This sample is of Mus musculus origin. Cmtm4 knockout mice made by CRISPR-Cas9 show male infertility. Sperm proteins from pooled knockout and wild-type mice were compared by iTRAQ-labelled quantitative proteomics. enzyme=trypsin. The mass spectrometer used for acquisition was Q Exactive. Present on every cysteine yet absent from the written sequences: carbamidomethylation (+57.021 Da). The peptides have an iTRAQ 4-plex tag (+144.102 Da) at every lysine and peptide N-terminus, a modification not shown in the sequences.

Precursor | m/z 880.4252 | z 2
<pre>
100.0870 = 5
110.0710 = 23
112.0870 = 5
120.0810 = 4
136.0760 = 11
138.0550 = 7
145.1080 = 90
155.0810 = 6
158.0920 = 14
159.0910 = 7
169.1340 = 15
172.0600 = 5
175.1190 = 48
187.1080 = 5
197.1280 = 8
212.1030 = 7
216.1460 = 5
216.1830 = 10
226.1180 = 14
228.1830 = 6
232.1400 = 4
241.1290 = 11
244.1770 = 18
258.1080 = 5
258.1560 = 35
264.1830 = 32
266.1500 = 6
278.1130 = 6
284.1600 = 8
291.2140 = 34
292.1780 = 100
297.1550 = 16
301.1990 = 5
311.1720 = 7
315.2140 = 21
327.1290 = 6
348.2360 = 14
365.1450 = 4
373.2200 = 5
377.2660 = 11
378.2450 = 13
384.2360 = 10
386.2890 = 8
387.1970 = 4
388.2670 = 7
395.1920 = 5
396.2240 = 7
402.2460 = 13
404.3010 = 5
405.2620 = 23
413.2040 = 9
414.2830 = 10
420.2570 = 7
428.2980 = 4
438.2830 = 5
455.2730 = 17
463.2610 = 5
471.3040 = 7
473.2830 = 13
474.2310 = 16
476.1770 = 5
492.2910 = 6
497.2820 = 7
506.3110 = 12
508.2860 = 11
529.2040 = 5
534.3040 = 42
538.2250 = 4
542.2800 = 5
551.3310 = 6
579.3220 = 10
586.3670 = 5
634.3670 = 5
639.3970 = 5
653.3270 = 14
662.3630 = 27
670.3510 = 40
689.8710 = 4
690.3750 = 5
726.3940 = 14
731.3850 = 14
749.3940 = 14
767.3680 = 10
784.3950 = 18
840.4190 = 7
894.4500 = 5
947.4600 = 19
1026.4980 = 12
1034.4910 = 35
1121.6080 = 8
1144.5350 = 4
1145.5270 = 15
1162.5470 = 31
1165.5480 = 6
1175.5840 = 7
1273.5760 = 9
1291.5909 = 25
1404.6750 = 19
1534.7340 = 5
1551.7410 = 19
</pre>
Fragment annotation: 175.1190 is y1, 538.2250 is y4, 292.1780 is b1, 405.2620 is b2, 534.3040 is b3, 662.3630 is b4, 749.3940 is b5, 1026.4980 is b7, 158.0920 is y1-NH3, 258.1560 is y2-CH4SO, 387.1970 is y3-CH4SO, 474.2310 is y4-CH4SO, 670.3510 is y6-CH4SO, 784.3950 is y7-CH4SO, 947.4600 is y8-CH4SO, 1034.4910 is y9-CH4SO, 1162.5470 is y10-CH4SO, 1291.5909 is y11-CH4SO, 1404.6750 is y12-CH4SO, 731.3850 is b5-H2O, 894.4500 is b6-H2O, 264.1830 is a1, 377.2660 is a2, 506.3110 is a3, 634.3670 is a4, 266.1500 is int PVS-H2O, 284.1600 is int PVS, 311.1720 is int NPV, 365.1450 is int SYN, 413.2040 is int PVSE, 112.0870 is Imm-R-NH3, 120.0810 is Imm-F, 136.0760 is Imm-Y, 145.1080 is cleaved tag
Interpretation: FIEQSYNPVSEM[+15.9949]R
Estimated confidence: 99%
Other contenders: none
Modified residues: oxidation on M12; Formula: C74[13C]3H118N19[15N]O25S; Calculated mass: 1758.8369 Da; Precursor error: -0.6 ppm; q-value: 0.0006; Species: Mus musculus; Residues the ladder does not order: Y6-N7, P8-V9, S10-M12